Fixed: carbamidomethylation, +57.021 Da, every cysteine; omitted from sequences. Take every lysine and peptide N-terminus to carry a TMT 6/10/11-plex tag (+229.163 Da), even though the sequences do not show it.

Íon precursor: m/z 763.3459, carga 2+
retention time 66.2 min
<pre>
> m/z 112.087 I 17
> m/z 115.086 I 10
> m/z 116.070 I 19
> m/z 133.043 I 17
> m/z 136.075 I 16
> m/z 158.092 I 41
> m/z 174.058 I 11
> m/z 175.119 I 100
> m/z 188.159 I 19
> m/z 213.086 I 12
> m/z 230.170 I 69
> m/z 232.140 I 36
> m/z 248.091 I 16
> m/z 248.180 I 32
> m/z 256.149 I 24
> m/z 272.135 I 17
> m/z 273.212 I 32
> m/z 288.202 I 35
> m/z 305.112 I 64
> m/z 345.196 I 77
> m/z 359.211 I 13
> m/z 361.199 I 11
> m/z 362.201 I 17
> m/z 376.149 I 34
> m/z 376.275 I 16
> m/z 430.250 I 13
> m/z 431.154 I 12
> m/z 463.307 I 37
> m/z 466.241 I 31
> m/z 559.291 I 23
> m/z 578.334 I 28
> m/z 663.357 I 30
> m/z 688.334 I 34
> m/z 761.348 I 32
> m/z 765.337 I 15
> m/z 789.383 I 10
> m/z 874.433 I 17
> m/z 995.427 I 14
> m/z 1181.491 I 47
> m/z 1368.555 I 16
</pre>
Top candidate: N(+0.98)GETELCMEGR
Posterior probability: 99%
Mods: deamidation on N1
Elemental formula: C57[13C]4H101N16[15N]O24S2
Mass error: +1.4 ppm
Intensity explained: 43%
Protein: Activator of 90 kDa heat shock protein ATPase homolog 1 (AHSA1, O95433)
Species: Homo sapiens
Measured neutral mass: 1524.677 Da
Order not fixed by the main ion series: G2-E3, T4-E5, C7-E9
Explained peaks:
112.087,imm R-NH3
133.043,imm C(cam)
158.092,y1-NH3
175.119,y1
230.170,intact tag
232.140,y2
345.196,b1
761.348,b5
765.337,y6
874.433,b6
995.427,y8
1181.491,y10

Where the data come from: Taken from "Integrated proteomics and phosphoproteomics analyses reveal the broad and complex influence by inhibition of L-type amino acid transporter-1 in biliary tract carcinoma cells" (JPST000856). Taxon: Homo sapiens. Recorded for this sample: strain: KKU-100; material: biliary tract cancer cells; extract: whole proteome. Protease for the digest: trypsin. Which instrument? Q Exactive.